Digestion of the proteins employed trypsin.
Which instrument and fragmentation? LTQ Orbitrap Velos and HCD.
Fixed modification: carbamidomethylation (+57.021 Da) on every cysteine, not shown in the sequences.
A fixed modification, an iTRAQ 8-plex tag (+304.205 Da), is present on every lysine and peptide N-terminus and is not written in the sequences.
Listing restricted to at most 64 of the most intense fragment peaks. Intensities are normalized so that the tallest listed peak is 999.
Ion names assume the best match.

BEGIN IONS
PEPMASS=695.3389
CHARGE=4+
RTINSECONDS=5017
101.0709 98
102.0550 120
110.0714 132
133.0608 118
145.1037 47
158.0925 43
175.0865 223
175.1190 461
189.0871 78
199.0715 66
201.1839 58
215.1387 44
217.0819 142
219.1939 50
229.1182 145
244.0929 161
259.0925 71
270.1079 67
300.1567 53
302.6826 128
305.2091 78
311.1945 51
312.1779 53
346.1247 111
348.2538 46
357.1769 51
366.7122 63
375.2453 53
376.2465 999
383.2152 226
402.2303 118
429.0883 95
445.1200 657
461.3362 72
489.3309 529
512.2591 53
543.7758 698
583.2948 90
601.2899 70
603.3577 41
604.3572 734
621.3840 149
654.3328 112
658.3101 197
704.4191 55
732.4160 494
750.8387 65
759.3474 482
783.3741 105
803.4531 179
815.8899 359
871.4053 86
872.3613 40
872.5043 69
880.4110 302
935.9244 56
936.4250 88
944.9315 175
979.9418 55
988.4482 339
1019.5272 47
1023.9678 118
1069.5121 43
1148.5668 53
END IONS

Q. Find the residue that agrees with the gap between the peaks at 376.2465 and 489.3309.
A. The residue mass of leucine or isoleucine (L/I) is 113.0841, which matches the gap of 113.0844.

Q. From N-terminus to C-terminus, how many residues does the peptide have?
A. It has 21 residues.

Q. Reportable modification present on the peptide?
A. Yes, it carries oxidation on W10.

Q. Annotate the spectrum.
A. 175.1190: y1 +R | 312.1779: y2 +H | 383.2152: y3 +A | 512.2591: y4 +E | 583.2948: y5 +A | 654.3328: y6 +A | 783.3741: y7 +E | 543.7758: y9(2+) +FR | 601.2899: y10(2+) +D | 658.3101: y11(2+) +N | 759.3474: y12(2+) +W(+15.99) | 815.8899: y13(2+) +I | 880.4110: y14(2+) +E | 944.9315: y15(2+) +E | 988.4482: y16(2+) +S | 1023.9678: y17(2+) +A | 376.2465: b1 +A | 489.3309: b2 +L | 604.3572: b3 +D | 732.4160: b4 +Q | 803.4531: b5 +A | 1019.5272: b7 +SE | 1148.5668: b8 +E | 158.0925: y1-17 | 1069.5121: y9-17 | 750.8387: y12-17(2+) | 871.4053: y14-18(2+) | 935.9244: y15-18(2+) | 936.4250: y15-17(2+) | 979.9418: y16-17(2+) | 348.2538: a1 | 461.3362: a2 | 704.4191: a4 | 189.0871: int(SE-28) | 199.0715: int(SE-18) | 217.0819: int(SE) | 229.1182: int(LD) | 244.0929: int(DQ) | 259.0925: int(EE) | 346.1247: int(SEE) | 357.1769: int(LDQ) | 101.0709: imm. Q | 102.0550: imm. E | 110.0714: imm. H | 305.2091: cleaved tag

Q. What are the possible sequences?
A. ALDQASEEIW(+15.99)NDFREAAEAHR
Reliability: probable, 90%
Alternatives: -